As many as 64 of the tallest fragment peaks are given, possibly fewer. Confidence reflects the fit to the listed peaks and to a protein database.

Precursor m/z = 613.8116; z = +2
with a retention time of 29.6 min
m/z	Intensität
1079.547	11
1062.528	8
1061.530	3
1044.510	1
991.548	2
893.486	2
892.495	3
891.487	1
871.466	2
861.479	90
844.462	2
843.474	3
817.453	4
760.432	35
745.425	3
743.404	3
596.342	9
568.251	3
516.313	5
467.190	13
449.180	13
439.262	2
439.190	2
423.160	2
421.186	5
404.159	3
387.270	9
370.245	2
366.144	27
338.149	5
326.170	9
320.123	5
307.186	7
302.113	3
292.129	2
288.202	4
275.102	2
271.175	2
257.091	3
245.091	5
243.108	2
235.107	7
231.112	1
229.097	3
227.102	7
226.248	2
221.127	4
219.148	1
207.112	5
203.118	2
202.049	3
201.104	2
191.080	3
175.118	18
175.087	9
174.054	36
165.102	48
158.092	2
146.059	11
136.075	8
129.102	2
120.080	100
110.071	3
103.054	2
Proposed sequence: FW[+31.9898]TFPEVLR (highly likely)
PTMs: dioxidation on W2
Theoretical neutral mass: 1225.6132 Da
Share of listed intensity explained: 67%
Neutral mass: 1225.609 Da
Peak labels:
ion	m/z
imm(F)	120.08
y1-NH3	158.09
y1	175.12
int(PE)	227.10
y2-NH3	271.18
y2	288.20
int(W[+31.9898]T-CO)	292.13
int(W[+31.9898]T-H2O)	302.11
y5++	307.19
int(W[+31.9898]T)	320.12
int(PEV)	326.17
a2	338.15
b2	366.14
y3-NH3	370.25
y3	387.27
b3-H2O	449.18
b3	467.19
y4	516.31
y5-NH3	596.34
y6-NH3	743.40
y6	760.43
y7-H2O	843.47
y7	861.48
y8-H2O	1061.53
y8-NH3	1062.53
y8	1079.55

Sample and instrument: Proteolysis: trypsin. What were the spectra measured on? Orbitrap Exploris 480.